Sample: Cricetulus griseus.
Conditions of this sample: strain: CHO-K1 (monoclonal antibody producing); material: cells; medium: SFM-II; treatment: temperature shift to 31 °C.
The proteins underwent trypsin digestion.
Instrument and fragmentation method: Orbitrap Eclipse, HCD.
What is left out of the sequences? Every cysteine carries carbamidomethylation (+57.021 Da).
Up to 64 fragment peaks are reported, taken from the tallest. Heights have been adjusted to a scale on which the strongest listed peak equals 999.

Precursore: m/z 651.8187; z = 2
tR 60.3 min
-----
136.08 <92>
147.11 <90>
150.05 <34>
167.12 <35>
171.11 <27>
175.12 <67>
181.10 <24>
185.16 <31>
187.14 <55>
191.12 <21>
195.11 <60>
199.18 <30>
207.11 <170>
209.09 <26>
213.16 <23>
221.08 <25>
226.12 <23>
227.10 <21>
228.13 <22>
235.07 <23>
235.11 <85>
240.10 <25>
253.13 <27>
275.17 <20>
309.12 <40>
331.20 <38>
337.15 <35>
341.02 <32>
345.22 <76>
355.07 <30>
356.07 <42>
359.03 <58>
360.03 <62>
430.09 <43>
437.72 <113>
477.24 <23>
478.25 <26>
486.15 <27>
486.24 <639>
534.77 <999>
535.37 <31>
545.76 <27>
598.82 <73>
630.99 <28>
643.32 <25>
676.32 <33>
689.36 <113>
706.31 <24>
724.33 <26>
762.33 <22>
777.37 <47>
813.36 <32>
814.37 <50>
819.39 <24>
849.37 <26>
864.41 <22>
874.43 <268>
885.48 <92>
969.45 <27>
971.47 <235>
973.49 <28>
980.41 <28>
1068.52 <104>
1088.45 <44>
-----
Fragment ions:
y10++: 534.77
y9++: 486.24
y8: 874.43
y9: 971.47
a2: 207.11
y8++: 437.72
y10: 1068.52
b2: 235.11
y3: 345.22
y1: 175.12
internal PP: 195.11
y7: 777.37
internal PP-CO: 167.12
y6: 676.32
internal GL: 171.11
y9-H2O++: 477.24
Peptide: SFPPPTSEDGLR
Posterior probability: 99%
Mass error: -1.8 ppm
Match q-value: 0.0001
Precursor neutral mass: 1301.623 Da
Stretches of unproven order: S1-F2, S7-D9, G10-L11